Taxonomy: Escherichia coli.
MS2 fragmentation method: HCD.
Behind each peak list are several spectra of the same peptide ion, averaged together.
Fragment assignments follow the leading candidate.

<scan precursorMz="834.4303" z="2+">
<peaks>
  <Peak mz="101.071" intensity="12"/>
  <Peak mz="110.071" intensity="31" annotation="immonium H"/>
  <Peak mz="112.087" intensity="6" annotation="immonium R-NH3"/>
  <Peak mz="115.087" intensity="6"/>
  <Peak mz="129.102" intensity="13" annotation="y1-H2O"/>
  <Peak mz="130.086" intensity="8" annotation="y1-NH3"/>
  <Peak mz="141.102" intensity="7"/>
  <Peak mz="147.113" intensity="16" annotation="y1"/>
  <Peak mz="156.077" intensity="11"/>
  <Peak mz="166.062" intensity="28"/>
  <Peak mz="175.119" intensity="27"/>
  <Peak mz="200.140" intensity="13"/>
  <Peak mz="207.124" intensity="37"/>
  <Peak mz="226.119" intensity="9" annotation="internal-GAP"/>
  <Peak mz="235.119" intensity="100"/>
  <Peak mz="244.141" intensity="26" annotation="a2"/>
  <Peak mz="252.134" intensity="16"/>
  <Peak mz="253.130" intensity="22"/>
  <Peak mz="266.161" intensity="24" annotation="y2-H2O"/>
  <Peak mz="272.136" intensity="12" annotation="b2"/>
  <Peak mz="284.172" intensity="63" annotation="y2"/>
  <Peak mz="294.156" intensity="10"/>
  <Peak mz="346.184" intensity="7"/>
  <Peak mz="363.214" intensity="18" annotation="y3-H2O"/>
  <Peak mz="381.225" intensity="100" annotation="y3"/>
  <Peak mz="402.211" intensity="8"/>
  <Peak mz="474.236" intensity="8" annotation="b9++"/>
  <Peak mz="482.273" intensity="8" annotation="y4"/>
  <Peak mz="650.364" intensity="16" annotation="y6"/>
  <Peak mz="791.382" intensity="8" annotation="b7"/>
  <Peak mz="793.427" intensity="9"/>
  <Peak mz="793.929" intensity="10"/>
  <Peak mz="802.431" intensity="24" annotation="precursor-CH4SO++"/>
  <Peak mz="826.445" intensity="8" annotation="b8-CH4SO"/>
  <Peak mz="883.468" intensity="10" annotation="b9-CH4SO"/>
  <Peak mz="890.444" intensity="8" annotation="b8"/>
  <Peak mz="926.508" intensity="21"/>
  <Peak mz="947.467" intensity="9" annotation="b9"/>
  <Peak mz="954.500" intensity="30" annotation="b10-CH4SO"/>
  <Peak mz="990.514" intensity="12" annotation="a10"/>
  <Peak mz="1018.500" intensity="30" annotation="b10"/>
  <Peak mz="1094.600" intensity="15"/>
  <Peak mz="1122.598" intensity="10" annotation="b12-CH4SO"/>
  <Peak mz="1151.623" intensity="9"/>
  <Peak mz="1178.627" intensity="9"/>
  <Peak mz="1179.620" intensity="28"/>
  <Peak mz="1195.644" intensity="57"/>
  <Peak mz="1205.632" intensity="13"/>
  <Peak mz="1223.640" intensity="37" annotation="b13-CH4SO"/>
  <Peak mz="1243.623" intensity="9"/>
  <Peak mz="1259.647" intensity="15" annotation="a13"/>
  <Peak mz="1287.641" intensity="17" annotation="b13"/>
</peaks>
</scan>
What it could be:
* RDGTM(ox)TLVGAPATPHK: 0.99
Modified residues: oxidation on M5